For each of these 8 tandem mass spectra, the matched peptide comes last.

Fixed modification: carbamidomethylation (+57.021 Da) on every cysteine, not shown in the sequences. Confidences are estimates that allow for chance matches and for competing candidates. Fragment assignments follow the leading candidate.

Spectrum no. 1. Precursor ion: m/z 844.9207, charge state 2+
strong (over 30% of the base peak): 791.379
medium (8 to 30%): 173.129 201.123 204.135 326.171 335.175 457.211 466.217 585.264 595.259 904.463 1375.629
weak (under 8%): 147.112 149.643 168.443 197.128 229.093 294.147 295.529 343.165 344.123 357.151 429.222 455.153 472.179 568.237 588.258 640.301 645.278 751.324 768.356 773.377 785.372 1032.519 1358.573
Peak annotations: 147.112 (y1), 173.129 (a2), 197.128 (int. PV), 201.123 (b2), 204.135 (y2), 229.093 (int. NN), 326.171 (int. PVE), 335.175 (y3), 357.151 (int. NNQ), 457.211 (int. PVEM), 466.217 (y4), 472.179 (int. DNNQ), 595.259 (y5), 640.301 (b6-17), 645.278 (int. PVEMMG), 768.356 (b7-17), 773.377 (y7-18), 785.372 (b7), 791.379 (y7), 904.463 (y8), 1032.519 (y9), 1375.629 (y12)
Sequence: SLIDNNQIPVEMMGK
Certainty: secure
Competing matches: nothing close

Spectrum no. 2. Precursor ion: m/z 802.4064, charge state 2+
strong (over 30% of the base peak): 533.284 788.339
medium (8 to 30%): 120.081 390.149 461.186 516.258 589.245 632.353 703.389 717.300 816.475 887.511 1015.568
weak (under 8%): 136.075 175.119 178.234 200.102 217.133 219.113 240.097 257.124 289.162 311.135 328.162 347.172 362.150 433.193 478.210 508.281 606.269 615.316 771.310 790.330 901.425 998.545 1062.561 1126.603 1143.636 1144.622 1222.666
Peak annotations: 120.081 (F immonium), 175.119 (y1), 200.102 (int. AQ), 219.113 (int. FA), 257.124 (int. QQ), 289.162 (y2), 328.162 (int. AQQ), 347.172 (int. FAQ), 362.150 (a3), 390.149 (b3), 433.193 (a4), 461.186 (b4), 478.210 (int. MFAQ), 516.258 (y4-17), 533.284 (y4), 589.245 (b5), 632.353 (y5), 703.389 (y6), 717.300 (b6), 771.310 (b7-17), 788.339 (b7), 816.475 (y7), 887.511 (y8), 901.425 (b8), 998.545 (y9-17), 1015.568 (y9), 1126.603 (y10-17), 1143.636 (y10)
Sequence: [Gln->pyro-Glu]-QMFAQQALAVPFNR
Certainty: secure
Competing matches: nothing close

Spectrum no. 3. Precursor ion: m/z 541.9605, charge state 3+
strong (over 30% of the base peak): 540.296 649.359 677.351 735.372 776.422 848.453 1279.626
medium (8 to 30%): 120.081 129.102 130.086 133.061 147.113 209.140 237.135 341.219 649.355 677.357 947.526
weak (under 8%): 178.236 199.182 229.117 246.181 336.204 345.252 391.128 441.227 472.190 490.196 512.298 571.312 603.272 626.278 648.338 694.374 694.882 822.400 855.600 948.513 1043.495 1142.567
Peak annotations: 120.081 (F immonium), 129.102 (y1-18), 130.086 (y1-17), 147.113 (y1), 209.140 (a2), 237.135 (b2), 246.181 (y2), 336.204 (b3), 345.252 (y3), 391.128 (int. SGMD), 441.227 (int. VFGH), 512.298 (a5), 540.296 (b5), 571.312 (y11^2), 648.338 (y6), 649.359 (a6), 677.351 (b6), 694.374 (y13^2), 694.882 (y13^2 isotope), 735.372 (y7), 776.422 (b7), 848.453 (y8), 947.526 (y9), 1279.626 (b12)
Sequence: HVVFGHVISGMDVVK
Certainty: secure
Competing matches: nothing close

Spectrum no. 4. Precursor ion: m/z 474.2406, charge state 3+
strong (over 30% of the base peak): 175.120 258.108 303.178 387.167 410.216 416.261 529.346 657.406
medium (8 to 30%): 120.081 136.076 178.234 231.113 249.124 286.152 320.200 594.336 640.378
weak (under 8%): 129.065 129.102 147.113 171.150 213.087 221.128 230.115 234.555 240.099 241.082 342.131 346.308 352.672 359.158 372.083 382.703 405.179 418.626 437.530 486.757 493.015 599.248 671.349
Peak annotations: 120.081 (F immonium), 175.120 (y1), 230.115 (int. QE-28), 240.099 (int. QE-18), 249.124 (a2), 258.108 (int. QE), 286.152 (y2-17), 303.178 (y2), 359.158 (int. QET), 387.167 (b3-18), 405.179 (b3), 416.261 (y3), 529.346 (y4), 640.378 (y5-17), 657.406 (y5)
Sequence: EFQETEQLIQR
Certainty: probable
Competing matches: EQFETEQLIQR (outside chance)
The order of two neighbouring residues is in doubt.

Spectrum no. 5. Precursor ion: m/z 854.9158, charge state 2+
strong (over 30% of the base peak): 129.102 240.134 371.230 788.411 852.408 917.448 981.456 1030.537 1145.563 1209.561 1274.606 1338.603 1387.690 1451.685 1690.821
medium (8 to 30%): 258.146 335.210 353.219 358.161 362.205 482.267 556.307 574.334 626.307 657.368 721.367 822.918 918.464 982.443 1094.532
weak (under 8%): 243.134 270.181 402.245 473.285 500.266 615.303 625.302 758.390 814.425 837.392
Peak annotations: 240.134 (b2-18), 243.134 (int. LE), 258.146 (b2), 353.219 (b3-18), 358.161 (int. LED), 371.230 (b3), 402.245 (y3), 473.285 (y4), 482.267 (b4-18), 500.266 (b4), 574.334 (y5), 615.303 (b5), 657.368 (y6-64), 721.367 (y6), 788.411 (y7-64), 822.918 (p-64^2), 852.408 (y7), 917.448 (y8-64), 981.456 (y8), 1030.537 (y9-64), 1094.532 (y9), 1145.563 (y10-64), 1209.561 (y10), 1274.606 (y11-64), 1338.603 (y11), 1387.690 (y12-64), 1451.685 (y12)
Sequence: EKLEDLEMM[Oxidation]TALNR
Certainty: probable
Competing matches: nothing close

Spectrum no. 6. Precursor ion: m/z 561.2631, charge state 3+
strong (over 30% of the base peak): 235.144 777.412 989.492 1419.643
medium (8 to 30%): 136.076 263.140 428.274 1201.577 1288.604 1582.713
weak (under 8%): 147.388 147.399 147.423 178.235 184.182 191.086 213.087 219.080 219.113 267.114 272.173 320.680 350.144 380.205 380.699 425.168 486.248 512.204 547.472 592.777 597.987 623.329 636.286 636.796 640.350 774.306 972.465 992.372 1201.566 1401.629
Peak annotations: 136.076 (Y immonium), 191.086 (int. MS-28), 213.087 (int. PD), 219.080 (int. MS), 235.144 (a2), 263.140 (b2), 272.173 (y2), 320.680 (y5^2), 350.144 (int. PDH), 380.205 (y6-18^2), 380.699 (y6-17^2), 425.168 (int. PDPD), 428.274 (y3), 486.248 (y8-18^2), 592.777 (y10-17^2), 623.329 (y5-17), 636.286 (y11-17^2), 640.350 (y5), 777.412 (y6), 972.465 (y8-17), 989.492 (y8), 1201.566 (y10), 1288.604 (y11), 1401.629 (y12-18), 1419.643 (y12), 1582.713 (y13)
Sequence: VYMSPDPDHPDRPR
Certainty: secure
Competing matches: nothing close

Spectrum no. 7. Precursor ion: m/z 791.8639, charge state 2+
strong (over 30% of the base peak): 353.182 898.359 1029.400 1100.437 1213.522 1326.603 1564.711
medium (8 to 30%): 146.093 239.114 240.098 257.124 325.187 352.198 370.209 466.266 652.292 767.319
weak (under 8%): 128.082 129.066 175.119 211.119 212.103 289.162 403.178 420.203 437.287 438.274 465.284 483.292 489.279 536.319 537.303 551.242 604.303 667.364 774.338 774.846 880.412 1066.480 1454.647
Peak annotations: 175.119 (y1), 239.114 (b2-18), 240.098 (b2-17), 257.124 (b2), 289.162 (y3), 352.198 (b3-18), 353.182 (b3-17), 370.209 (b3), 403.178 (y4-17), 420.203 (y4), 465.284 (b4-18), 466.266 (b4-17), 483.292 (b4), 536.319 (b5-18), 537.303 (b5-17), 551.242 (y5), 652.292 (y6), 667.364 (b6-18), 767.319 (y7), 898.359 (y8), 1029.400 (y9), 1100.437 (y10), 1213.522 (y11), 1326.603 (y12)
Sequence: QQLLAMMDTMMGGR
Certainty: secure
Competing matches: nothing close

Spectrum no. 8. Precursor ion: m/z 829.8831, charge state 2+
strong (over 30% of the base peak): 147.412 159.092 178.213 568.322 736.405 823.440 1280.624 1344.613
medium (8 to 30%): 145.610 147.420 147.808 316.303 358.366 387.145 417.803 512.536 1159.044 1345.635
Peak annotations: 159.092 (W immonium), 568.322 (y5), 736.405 (y7), 823.440 (y8), 1280.624 (y13-64), 1344.613 (y13)
Sequence: WQSESAM[Oxidation]SPAPPAQR
Certainty: probable
Competing matches: nothing close

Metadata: Species in the dataset: Spodoptera frugiperda and Trichoplusia ni. The digest was prepared with trypsin. Fragments with a clear isotope pattern were recalculated as singly charged ions.